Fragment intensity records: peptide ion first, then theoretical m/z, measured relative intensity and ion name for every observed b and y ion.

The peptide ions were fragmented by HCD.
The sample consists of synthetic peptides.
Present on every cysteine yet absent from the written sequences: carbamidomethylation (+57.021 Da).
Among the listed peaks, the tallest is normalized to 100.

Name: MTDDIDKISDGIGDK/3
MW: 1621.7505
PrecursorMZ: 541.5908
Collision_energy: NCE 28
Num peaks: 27
147.113 5 y1
233.095 12 b2
245.137 1 y5²⁺
262.140 2 y2
319.161 9 y3
346.167 1 y7²⁺
348.122 1 b3
402.709 1 y8²⁺
432.245 1 y4
463.149 3 b4
466.756 4 y9²⁺
489.267 14 y5
510.239 1 b9²⁺
524.269 7 y10²⁺
576.233 2 b5
580.812 9 y11²⁺
604.294 6 y6
638.325 19 y12²⁺
691.326 27 y7
695.838 64 y13²⁺
746.362 100 y14²⁺
804.410 13 y8
819.355 2 b7
932.505 5 y9
1047.532 7 y10
1160.616 1 y11
1275.643 1 y12

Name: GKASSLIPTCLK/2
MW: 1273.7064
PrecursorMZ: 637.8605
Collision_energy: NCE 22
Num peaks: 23
147.113 4 y1
186.124 41 b2
257.161 12 b3
260.197 2 y2
344.193 10 b4
420.228 2 y3
431.225 6 b5
508.266 1 b10²⁺
521.275 2 y4
544.309 17 b6
545.302 3 y10²⁺
564.808 1 b11²⁺
618.328 100 y5
657.393 61 b7
731.412 25 y6
754.446 1 b8
844.496 11 y7
855.493 1 b9
931.528 12 y8
1015.524 2 b10
1018.560 20 y9
1089.597 30 y10
1128.608 3 b11

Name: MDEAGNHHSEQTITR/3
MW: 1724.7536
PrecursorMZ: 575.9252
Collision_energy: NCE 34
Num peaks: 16
175.119 11 y1
247.075 33 b2
276.167 6 y2
376.117 15 b3
486.249 10 y8²⁺
490.298 7 y4
554.778 18 y9²⁺
611.800 5 y10²⁺
618.357 7 y5
640.311 31 y11²⁺
675.829 47 y12²⁺
740.350 46 y13²⁺
747.400 10 y6
797.864 100 y14²⁺
834.432 28 y7
971.490 26 y8

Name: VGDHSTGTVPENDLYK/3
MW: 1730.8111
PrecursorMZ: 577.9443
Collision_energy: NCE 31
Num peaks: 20
147.113 7 y1
157.097 1 b2
310.176 6 y2
378.170 3 b8²⁺
409.183 5 b4
423.260 6 y3
427.704 1 b9²⁺
439.716 100 y7²⁺
489.251 1 y8²⁺
496.215 6 b5
538.287 4 y4
597.263 3 b6
652.330 15 y5
654.284 6 b7
655.286 1 b13²⁺
755.332 47 b8
781.373 19 y6
854.400 12 b9
878.425 97 y7
977.494 1 y8

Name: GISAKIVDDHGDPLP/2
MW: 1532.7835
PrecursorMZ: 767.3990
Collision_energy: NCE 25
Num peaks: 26
116.071 6 y1
171.113 2 b2
229.155 1 y2
258.145 2 b3
326.207 10 y3
329.182 2 b4
457.277 2 b5
498.256 1 y5
570.361 5 b6
603.312 1 y11²⁺
604.799 17 b12²⁺
638.830 3 y12²⁺
653.325 8 b13²⁺
669.429 4 b7
682.346 6 y13²⁺
709.867 100 b14²⁺
750.342 7 y7
784.456 6 b8
865.369 4 y8
899.483 1 b9
964.437 5 y9
1036.542 4 b10
1077.521 7 y10
1093.564 1 b11
1208.591 14 b12
1418.727 2 b14

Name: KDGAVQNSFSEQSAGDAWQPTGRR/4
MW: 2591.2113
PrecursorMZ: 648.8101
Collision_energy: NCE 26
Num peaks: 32
175.119 4 y1
244.129 2 b2
357.182 3 b7²⁺
372.188 5 b4
400.698 15 b8²⁺
450.744 3 y7²⁺
471.256 18 b5
477.236 5 y13³⁺
486.262 19 y8²⁺
517.749 3 b10²⁺
543.776 5 y9²⁺
549.261 4 y15³⁺
572.286 42 y10²⁺
582.270 5 b11²⁺
586.342 2 y5
598.284 5 y16³⁺
599.315 14 b6
607.805 46 y11²⁺
646.299 3 b12²⁺
651.321 100 y12²⁺
689.815 4 b13²⁺
713.358 10 b7
715.350 65 y13²⁺
779.871 35 y14²⁺
800.390 17 b8
823.388 93 y15²⁺
896.922 30 y16²⁺
940.438 5 y17²⁺
947.458 11 b9
997.459 4 y18²⁺
1034.490 4 b10
1163.533 3 b11

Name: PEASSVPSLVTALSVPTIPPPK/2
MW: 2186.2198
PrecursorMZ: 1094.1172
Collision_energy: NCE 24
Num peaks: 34
227.103 4 b2
244.166 1 y2
298.140 10 b3
341.218 6 y3
385.172 10 b4
438.271 85 y4
472.204 7 b5
551.355 1 y5
571.272 46 b6
668.325 2 b7
749.456 29 y7
755.357 1 b8
808.985 7 y16²⁺
848.524 6 y8
858.519 2 y17²⁺
868.441 5 b9
935.556 12 y9
967.509 9 b10
1048.640 11 y10
1068.557 4 b11
1119.677 7 y11
1139.594 4 b12
1220.725 19 y12
1252.678 5 b13
1319.793 13 y13
1339.710 4 b14
1432.877 3 y14
1438.779 8 b15
1519.909 2 y15
1616.962 100 y16
1716.031 4 y17
1749.963 18 b18
1803.063 1 y18
1890.095 1 y19

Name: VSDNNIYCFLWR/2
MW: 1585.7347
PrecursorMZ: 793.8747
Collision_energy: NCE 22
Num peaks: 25
175.119 13 y1
187.108 5 b2
302.135 3 b3
361.198 27 y2
416.178 5 b4
474.282 13 y3
530.221 12 b5
586.289 1 y8²⁺
621.351 14 y4
643.305 28 b6
643.311 28 y9²⁺
700.824 5 y10²⁺
744.340 10 y11²⁺
781.381 34 y5
806.368 5 b7
944.445 100 y6
966.399 2 b8
1057.529 17 y7
1113.467 2 b9
1171.572 9 y8
1226.551 5 b10
1285.615 4 y9
1400.642 5 y10
1412.630 2 b11
1487.674 2 y11

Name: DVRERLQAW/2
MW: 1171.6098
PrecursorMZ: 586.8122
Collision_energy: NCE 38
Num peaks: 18
205.097 21 y1
215.103 3 b2
276.134 10 y2
328.677 6 b5²⁺
371.204 3 b3
385.219 3 b6²⁺
404.193 1 y3
449.249 4 b7²⁺
479.764 4 y7²⁺
484.767 3 b8²⁺
500.246 2 b4
517.277 1 y4
529.299 100 y8²⁺
656.347 1 b5
673.378 4 y5
769.432 2 b6
802.421 9 y6
968.527 1 b8

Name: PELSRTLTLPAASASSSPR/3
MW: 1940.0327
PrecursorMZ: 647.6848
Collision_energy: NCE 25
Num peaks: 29
175.119 2 y1
227.103 9 b2
272.172 3 y2
292.164 2 b5²⁺
346.172 2 y7²⁺
359.204 4 y3
381.691 2 y8²⁺
399.229 4 b7²⁺
446.236 10 y4
449.753 27 b8²⁺
465.736 100 y10²⁺
506.295 27 b9²⁺
533.268 29 y5
554.822 13 b10²⁺
590.340 21 b11²⁺
604.305 21 y6
625.859 17 b12²⁺
669.375 7 b13²⁺
691.337 35 y7
704.893 3 b14²⁺
762.374 26 y8
797.452 3 b7
801.434 3 y16²⁺
833.411 15 y9
857.976 8 y17²⁺
898.499 10 b8
922.497 5 y18²⁺
930.464 37 y10
1011.583 47 b9

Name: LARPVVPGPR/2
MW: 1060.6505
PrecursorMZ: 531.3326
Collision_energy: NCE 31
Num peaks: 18
175.119 17 y1
185.128 8 b2
272.172 2 y2
318.713 1 b6²⁺
329.193 2 y3
341.230 46 b3
361.221 9 y7²⁺
426.246 19 y4
439.272 8 y8²⁺
474.791 4 y9²⁺
525.314 6 y5
537.351 5 b5
624.383 2 y6
636.419 44 b6
721.436 100 y7
733.472 1 b7
790.493 14 b8
887.546 5 b9

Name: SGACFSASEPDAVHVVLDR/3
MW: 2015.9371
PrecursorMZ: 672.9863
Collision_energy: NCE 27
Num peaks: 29
145.061 10 b2
175.119 10 y1
216.098 14 b3
290.146 2 y2
369.716 7 y6²⁺
376.129 24 b4
403.230 6 y3
419.251 2 y7²⁺
454.769 6 y8²⁺
502.298 12 y4
523.197 13 b5
560.809 80 y10²⁺
601.367 5 y5
610.229 4 b6
625.330 10 y11²⁺
668.846 49 y12²⁺
681.266 3 b7
704.365 55 y13²⁺
738.426 20 y6
747.881 100 y14²⁺
821.415 53 y15²⁺
837.494 6 y7
901.431 11 y16²⁺
908.531 5 y8
936.949 2 y17²⁺
1023.558 3 y9
1120.611 27 y10
1249.654 2 y11
1336.686 2 y12

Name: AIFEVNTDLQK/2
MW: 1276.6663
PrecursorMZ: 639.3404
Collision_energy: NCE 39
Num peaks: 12
147.113 28 y1
185.128 99 b2
275.171 40 y2
332.197 22 b3
388.255 57 y3
461.239 13 b4
503.282 38 y4
604.330 47 y5
718.373 81 y6
817.441 100 y7
946.484 44 y8
1093.552 39 y9